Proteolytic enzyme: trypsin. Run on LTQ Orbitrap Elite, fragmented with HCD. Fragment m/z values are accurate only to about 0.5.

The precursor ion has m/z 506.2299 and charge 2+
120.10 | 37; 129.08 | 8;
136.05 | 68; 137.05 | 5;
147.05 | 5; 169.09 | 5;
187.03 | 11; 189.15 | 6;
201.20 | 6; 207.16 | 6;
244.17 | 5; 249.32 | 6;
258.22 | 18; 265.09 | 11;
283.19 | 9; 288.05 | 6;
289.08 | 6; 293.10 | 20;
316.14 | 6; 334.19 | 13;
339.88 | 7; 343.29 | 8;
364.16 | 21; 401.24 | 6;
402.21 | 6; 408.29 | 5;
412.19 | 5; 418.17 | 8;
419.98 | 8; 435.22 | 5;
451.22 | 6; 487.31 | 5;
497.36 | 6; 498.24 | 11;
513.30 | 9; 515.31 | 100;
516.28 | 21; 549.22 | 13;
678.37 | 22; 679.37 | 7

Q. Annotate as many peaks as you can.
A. y2 +RN = 289.08, y3 +E = 418.17, y4 +P = 515.31, y4(2+) = 258.22, y5 +Y = 678.37, b2 +EG = 187.03, b3 +F = 334.19, y3-NH3 = 401.24, b2-H2O = 169.09, b3-H2O = 316.14, imm. F = 120.10, imm. Y = 136.05, y4 iso1 = 516.28, y5 iso1 = 679.37

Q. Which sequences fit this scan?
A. EGFYPERN [99%]

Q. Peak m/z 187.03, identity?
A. m/z 187.03 is identified as b2, representing the first 2 residues (EG), charge 1+.